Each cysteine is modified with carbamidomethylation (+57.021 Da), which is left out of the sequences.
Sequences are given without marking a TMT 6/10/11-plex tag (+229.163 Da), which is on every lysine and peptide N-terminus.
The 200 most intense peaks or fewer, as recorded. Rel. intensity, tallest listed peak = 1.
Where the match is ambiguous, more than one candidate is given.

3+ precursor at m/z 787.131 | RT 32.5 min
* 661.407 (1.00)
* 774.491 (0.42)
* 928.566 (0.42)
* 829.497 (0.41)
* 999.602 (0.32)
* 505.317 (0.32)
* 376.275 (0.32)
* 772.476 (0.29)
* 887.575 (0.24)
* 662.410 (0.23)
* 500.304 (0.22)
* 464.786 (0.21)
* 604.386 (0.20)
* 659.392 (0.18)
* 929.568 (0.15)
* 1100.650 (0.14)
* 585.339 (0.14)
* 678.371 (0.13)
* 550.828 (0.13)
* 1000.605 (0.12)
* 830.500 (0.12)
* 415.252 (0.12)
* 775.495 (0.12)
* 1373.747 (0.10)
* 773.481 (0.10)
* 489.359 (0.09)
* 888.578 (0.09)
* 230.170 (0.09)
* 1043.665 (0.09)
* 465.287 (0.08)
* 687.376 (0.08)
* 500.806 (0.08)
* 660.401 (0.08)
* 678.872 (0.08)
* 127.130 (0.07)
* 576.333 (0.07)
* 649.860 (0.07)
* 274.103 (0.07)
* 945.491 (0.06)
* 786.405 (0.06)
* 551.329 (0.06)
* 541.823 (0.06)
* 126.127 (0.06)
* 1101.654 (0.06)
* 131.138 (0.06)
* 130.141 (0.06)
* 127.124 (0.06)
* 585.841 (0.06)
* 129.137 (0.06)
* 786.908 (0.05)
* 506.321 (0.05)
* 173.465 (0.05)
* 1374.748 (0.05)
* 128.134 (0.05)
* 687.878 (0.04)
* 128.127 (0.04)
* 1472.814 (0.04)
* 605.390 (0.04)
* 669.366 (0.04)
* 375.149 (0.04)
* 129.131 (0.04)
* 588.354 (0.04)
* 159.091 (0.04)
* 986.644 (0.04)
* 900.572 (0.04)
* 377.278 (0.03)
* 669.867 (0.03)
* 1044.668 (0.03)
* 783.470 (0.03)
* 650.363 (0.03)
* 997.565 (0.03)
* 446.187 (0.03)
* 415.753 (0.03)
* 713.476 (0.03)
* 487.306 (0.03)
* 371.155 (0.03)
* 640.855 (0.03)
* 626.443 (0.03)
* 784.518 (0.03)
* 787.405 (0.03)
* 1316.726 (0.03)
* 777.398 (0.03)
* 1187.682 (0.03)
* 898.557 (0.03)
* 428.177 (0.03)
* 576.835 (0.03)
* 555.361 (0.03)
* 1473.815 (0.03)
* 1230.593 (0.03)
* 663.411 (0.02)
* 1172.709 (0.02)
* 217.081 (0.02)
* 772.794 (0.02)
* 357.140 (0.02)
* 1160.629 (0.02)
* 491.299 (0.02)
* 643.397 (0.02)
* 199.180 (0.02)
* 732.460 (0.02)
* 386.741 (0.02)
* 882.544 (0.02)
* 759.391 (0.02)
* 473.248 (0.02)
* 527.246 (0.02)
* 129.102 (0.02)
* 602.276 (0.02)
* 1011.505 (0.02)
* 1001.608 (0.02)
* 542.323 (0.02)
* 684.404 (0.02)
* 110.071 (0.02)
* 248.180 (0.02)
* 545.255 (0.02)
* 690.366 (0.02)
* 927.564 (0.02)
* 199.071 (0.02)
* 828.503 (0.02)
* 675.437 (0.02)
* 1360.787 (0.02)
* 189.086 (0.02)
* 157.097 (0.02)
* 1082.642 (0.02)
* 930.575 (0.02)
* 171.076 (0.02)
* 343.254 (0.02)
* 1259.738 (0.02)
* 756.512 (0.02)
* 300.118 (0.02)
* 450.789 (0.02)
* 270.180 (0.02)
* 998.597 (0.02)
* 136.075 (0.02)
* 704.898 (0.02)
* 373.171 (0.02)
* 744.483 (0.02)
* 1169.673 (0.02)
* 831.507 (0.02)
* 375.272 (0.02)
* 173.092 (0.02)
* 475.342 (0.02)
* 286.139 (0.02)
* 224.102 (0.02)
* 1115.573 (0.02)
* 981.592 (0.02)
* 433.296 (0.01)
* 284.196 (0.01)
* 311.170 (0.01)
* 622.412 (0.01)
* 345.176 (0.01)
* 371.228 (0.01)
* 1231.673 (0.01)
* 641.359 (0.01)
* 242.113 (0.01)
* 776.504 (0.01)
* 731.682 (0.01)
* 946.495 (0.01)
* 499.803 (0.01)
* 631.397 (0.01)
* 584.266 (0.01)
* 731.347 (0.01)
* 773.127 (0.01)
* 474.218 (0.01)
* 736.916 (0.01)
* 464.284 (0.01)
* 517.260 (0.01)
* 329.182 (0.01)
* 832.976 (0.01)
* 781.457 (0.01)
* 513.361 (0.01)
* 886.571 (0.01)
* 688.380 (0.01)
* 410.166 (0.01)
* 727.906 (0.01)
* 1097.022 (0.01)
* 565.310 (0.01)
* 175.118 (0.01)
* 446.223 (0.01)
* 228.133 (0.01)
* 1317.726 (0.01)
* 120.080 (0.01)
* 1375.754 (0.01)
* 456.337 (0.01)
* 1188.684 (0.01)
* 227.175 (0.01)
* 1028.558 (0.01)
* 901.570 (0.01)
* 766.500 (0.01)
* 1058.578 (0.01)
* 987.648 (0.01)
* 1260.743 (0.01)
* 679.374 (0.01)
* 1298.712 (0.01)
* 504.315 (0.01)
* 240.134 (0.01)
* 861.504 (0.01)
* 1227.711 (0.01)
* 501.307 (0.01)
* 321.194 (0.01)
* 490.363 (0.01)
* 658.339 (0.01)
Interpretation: LGSTAIGVATSEGVILGVEK
ID confidence: 99%
Mods: only the fixed ones
Cleavages seen: 18 of 19
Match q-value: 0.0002
From protein: Proteasome alpha-type subunits domain-containing protein (CTHT_0029600, G0S8E5)
Protein positions: 49-68
Explained peaks:
376.28	y1
505.32	y2
604.39	y3
661.41	y4
774.49	y5
887.58	y6
986.64	y7
1043.67	y8
1172.71	y9
1259.74	y10
1360.79	y11
343.25	b1
487.31	b3
588.35	b4
659.39	b5
772.48	b6
829.50	b7
928.57	b8
999.60	b9
1100.65	b10
1187.68	b11
1316.73	b12
1373.75	b13
1472.81	b14
643.40	y4-H2O
981.59	b9-H2O
1082.64	b10-H2O
1169.67	b11-H2O
1298.71	b12-H2O
631.40	a5
744.48	a6
900.57	a8
781.46	precursor-NH3+++
129.10	GV-CO internal
157.10	GV internal
171.08	ST-H2O internal
173.09	TA internal
189.09	ST internal
199.07	SE-H2O internal
199.18	IL-CO internal
217.08	SE internal
227.18	IL internal
228.13	GVA internal
270.18	IGV internal
274.10	SEG internal
284.20	ILG internal
286.14	EGV internal
329.18	GVAT internal
373.17	SEGV internal
375.15	TSEG internal
230.17	whole tag
126.13	reporter ion
127.12	reporter ion
127.13	reporter ion
128.13	reporter ion
128.13	reporter ion
129.13	reporter ion
129.14	reporter ion
130.14	reporter ion
131.14	reporter ion
377.28	y1 isotope
506.32	y2 isotope
605.39	y3 isotope
660.40	b5 isotope
662.41	y4 isotope
663.41	y4 2nd isotope
773.48	b6 isotope
775.50	y5 isotope
776.50	y5 2nd isotope
830.50	b7 isotope
831.51	b7 2nd isotope
888.58	y6 isotope
901.57	a8 isotope
929.57	b8 isotope
930.58	b8 2nd isotope
987.65	y7 isotope
1000.61	b9 isotope
1001.61	b9 2nd isotope
1044.67	y8 isotope
1101.65	b10 isotope
1188.68	b11 isotope
1260.74	y10 isotope
1317.73	b12 isotope
1374.75	b13 isotope
1375.75	b13 2nd isotope
1473.82	b14 isotope

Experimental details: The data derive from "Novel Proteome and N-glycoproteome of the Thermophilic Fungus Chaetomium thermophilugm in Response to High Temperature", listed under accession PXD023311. Source organism: Thermochaetoides thermophila. Experimental condition: strain: CGMCC 3.17990; material: mycelium; medium: CCM medium; time: 3 days growth; temperature: 30, 50 and 55 °C mixed in one TMT set; fraction: 9. Proteins were digested with trypsin. Instrument: Q Exactive Plus (fragmentation by HCD).